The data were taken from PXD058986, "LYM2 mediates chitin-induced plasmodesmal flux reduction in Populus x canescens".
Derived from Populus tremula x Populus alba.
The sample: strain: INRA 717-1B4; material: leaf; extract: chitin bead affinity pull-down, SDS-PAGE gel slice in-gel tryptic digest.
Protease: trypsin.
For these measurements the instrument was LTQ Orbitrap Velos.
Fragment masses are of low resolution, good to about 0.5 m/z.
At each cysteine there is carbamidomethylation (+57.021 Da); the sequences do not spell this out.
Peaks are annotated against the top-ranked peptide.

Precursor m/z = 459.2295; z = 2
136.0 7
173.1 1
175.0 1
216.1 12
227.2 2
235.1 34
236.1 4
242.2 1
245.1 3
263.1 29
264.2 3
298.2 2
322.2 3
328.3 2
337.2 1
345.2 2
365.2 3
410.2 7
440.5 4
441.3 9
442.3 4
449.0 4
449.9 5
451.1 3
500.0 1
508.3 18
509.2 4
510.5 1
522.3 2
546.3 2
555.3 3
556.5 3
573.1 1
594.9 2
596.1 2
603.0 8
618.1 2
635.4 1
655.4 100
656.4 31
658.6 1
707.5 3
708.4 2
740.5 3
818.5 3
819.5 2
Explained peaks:
Imm-Y: 136.0
a2+: 235.1
b2-H2O+: 245.1
b2+: 263.1
y2+: 322.2
b3+: 410.2
y4+: 508.3
y4+ isotope: 509.2
y5+: 655.4
y5+ isotope: 656.4
y6+: 818.5
y6+ isotope: 819.5
Rank 1: VYFGEFR (firm)
Modifications: none
Molecular formula: C45H60N10O11
Error: +0.2 ppm
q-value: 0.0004
Stretches of unproven order: G4-E5, F6-R7